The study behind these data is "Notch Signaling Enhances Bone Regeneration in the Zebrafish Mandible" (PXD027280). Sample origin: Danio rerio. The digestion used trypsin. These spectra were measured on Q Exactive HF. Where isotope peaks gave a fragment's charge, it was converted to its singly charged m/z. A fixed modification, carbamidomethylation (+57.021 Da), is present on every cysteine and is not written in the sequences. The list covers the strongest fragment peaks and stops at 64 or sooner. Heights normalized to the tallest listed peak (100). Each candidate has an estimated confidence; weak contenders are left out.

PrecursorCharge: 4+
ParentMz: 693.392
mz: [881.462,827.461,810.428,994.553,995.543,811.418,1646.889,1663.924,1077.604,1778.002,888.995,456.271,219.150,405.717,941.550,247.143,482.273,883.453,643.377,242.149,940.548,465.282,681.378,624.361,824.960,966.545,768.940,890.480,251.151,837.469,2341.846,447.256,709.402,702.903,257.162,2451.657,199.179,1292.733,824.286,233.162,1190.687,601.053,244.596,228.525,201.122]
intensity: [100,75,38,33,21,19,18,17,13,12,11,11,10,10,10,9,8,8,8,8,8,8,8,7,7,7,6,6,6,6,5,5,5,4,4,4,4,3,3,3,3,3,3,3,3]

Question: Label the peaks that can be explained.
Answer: 447.256 (y4); 643.377 (y6 +PV); 827.461 (y8 +PS); 940.548 (y9 +L); 1077.604 (y10 +H); 1190.687 (y11 +I); 1663.924 (y15); 888.995 (y16++ +L); 456.271 (b3 +RWL); 624.361 (b5 +PA); 681.378 (b6 +G); 810.428 (b7 +E); 405.717 (b7++); 881.462 (b8 +A); 994.553 (b9 +L); 257.162 (y2-H2O); 1646.889 (y15-NH3); 966.545 (a9); 201.122 (int. VT); 242.149 (int. LQ); 251.151 (int. IH); 465.282 (int. ITIH); 941.550 (y9 M+1)

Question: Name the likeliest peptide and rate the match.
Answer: RWLPAGEALLQMITIHLPSPVTAQK (secure)

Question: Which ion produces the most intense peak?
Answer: m/z 881.462 is identified as b8, representing the first 8 residues (RWLPAGEA), charge 1+.